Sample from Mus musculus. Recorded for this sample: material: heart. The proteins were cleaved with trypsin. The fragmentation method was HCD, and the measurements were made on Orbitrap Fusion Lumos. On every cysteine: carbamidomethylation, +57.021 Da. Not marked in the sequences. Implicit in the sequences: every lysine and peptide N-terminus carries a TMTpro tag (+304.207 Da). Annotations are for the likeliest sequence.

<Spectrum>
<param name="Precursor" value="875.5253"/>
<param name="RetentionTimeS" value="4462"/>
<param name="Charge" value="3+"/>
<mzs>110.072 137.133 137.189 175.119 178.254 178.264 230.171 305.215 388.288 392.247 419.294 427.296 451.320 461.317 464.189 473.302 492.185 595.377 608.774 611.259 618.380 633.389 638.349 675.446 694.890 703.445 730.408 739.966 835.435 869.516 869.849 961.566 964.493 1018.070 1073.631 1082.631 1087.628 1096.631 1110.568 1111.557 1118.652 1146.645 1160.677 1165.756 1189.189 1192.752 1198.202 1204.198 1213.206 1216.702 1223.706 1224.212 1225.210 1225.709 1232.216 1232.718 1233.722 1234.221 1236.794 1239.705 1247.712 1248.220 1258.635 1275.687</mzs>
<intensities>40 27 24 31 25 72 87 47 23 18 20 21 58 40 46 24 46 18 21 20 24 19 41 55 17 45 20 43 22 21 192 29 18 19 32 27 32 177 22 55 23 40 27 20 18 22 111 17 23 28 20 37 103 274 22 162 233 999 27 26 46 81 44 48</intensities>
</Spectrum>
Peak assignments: none made
Assignment: not identified